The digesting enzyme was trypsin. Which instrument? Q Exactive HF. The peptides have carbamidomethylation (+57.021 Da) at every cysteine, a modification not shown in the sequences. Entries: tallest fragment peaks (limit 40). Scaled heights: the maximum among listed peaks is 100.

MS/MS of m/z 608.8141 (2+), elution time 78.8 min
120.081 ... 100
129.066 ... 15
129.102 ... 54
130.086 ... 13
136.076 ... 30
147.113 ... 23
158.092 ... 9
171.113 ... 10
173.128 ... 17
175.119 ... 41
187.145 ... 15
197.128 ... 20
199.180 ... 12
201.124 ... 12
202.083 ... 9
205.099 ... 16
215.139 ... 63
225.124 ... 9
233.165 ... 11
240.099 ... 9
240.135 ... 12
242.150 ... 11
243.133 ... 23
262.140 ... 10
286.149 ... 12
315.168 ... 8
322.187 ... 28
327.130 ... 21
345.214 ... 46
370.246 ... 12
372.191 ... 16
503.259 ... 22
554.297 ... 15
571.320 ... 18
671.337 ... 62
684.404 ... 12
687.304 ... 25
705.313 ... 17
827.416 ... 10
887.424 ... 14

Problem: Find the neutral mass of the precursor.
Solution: 1215.614 Da; that is (m/z − 1.00728) times 2.

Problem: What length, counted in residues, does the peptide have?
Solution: Its length is 11 residues.

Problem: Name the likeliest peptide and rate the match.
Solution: ELFGVPNDPTK (near certain, 99%)

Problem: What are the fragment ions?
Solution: 147.11 = y1; 345.21 = y3; 671.34 = y6; 827.42 = y8; 243.13 = b2; 129.10 = y1-H2O; 130.09 = y1-NH3; 225.12 = b2-H2O; 372.19 = b3-H2O; 215.14 = a2; 197.13 = int VP; 205.10 = int FG; 327.13 = int PND; 120.08 = imm F

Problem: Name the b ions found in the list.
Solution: b2.